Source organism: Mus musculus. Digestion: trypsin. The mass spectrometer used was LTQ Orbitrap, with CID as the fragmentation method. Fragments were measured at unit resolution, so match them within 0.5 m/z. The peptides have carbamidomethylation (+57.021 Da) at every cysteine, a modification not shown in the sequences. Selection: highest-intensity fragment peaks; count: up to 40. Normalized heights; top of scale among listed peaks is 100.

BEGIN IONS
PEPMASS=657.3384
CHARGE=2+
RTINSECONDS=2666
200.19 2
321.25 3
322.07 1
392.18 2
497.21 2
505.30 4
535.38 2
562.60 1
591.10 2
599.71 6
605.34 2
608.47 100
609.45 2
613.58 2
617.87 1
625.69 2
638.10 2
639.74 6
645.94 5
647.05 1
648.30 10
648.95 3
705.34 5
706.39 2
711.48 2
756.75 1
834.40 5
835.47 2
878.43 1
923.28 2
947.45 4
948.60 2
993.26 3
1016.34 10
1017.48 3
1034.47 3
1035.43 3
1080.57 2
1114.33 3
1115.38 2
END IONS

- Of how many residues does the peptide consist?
  12 residues long.

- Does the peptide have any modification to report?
  Yes (phosphorylation on S3).

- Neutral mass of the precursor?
  1312.662 Da, obtained as 2 × (m/z − 1.00728).

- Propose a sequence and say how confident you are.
  1. AKS[+79.9663]LESLLASSK	99%

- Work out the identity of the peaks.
  321.25 → y3+ +SSK
392.18 → y4+ +A
505.30 → y5+ +L
705.34 → y7+ +SL
834.40 → y8+ +E
947.45 → y9+ +L
1114.33 → y10+ +S[+79.9663]
200.19 → b2+ +AK
993.26 → b9+
497.21 → b9++
1016.34 → y10-H3PO4+
711.48 → b7-H3PO4+
608.47 → parent-H3PO4++
648.30 → parent-H2O++
706.39 → y7+ isotope
835.47 → y8+ isotope
948.60 → y9+ isotope
1017.48 → y10-H3PO4+ isotope
1115.38 → y10+ isotope

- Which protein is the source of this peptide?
  Inactive serine/threonine-protein kinase TEX14 (Tex14, Q7M6U3), residues 1219 to 1230.

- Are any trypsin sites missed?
  Cleavage did not occur after K2; the total is 1.

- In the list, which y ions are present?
  y3, y4, y5, y7, y8, y9 and y10.